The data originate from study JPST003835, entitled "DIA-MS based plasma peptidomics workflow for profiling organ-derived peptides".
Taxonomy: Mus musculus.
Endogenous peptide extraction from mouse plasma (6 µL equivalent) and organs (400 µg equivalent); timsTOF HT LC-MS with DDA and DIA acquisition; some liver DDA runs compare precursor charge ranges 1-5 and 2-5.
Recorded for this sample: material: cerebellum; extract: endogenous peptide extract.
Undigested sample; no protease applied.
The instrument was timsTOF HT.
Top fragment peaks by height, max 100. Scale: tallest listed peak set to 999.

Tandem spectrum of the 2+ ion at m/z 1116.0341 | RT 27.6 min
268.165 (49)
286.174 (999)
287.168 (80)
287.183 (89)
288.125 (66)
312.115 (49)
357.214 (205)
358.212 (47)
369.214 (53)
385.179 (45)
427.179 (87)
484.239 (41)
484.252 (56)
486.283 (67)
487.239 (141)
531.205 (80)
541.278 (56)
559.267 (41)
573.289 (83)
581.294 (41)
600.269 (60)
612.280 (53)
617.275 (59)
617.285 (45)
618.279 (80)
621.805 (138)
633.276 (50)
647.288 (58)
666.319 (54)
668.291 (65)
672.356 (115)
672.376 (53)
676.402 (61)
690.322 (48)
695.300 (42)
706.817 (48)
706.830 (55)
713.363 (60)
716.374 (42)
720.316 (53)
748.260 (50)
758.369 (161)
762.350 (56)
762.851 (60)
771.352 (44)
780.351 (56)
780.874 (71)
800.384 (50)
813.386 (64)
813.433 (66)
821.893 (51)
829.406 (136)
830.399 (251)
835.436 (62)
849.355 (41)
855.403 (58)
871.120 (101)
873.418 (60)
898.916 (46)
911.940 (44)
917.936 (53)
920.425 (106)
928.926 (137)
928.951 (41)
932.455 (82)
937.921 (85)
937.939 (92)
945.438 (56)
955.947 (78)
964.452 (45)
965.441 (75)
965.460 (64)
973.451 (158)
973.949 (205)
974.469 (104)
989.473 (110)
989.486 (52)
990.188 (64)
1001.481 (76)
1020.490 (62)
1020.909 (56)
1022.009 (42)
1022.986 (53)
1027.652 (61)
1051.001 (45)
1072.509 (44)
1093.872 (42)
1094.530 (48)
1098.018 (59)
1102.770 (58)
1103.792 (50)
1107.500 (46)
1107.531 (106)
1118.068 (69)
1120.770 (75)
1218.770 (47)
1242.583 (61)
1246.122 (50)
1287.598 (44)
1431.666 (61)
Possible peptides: {"(ac)-ATDNSKVADGQISTEVSEAPVA": 0.90}
Monoisotopic mass: 2230.0601 Da
Share of listed intensity explained: 40%
Backbone bonds with an ion: 9 of 21
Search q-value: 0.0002
Ion assignments: y3 at 286.174, y4 at 357.214, y6 at 573.289, y7 at 672.356, y10 at 989.473, b5 at 531.205, b7 at 758.369, b8 at 829.406, b12 at 1242.583, b12++ at 621.805, b15++ at 780.351, b17++ at 873.418, b18++ at 937.939, b19++ at 973.451, y3-H2O at 268.165, y21-NH3++ at 1051.001, b3-H2O at 312.115, b14-H2O++ at 706.830, b15-H2O++ at 771.352, b18-H2O++ at 928.926, b19-H2O++ at 964.452, p-NH3++ at 1107.531, b19++ 13C at 973.949